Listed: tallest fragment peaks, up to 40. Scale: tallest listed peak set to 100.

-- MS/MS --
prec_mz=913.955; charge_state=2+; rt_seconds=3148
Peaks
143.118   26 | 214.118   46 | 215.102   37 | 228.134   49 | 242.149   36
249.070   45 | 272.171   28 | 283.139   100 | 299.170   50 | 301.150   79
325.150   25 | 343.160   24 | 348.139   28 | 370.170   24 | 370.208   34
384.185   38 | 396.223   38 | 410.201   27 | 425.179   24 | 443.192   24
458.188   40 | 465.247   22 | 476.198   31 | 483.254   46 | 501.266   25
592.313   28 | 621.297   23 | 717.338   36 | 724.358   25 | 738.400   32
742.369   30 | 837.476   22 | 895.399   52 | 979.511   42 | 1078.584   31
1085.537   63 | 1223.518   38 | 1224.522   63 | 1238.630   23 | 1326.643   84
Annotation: 249.070 [y2+]; 348.139 [y3+]; 476.198 [y4+]; 717.338 [y7+]; 1085.537 [y11+]; 1326.643 [y14+]; 214.118 [b2+]; 301.150 [b3+]; 501.266 [b5+]; 742.369 [b8+]; 1238.630 [b14+]; 458.188 [y4-H2O+]; 283.139 [b3-H2O+]; 396.223 [b4-H2O+]; 483.254 [b5-H2O+]; 724.358 [b8-H2O+]; 215.102 [internal-VD]; 228.134 [internal-QV]; 242.149 [internal-LQ]; 299.170 [internal-GLQ]; 343.160 [internal-QVD]; 370.208 [internal-AGLQ]; 410.201 [internal-PGSPA]
Putative peptide: VNSISPGSPASIAGLQVDD (0.99)
Formula: C77H127N21O30 | Calculated monoisotopic mass: 1825.9058 Da | Intensity explained: 65% | Source protein: 26S proteasome non-ATPase regulatory subunit 9 (PSMD9, O00233) | Taxon: Homo sapiens

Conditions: Organism of origin: Homo sapiens. Which fragmentation method? HCD.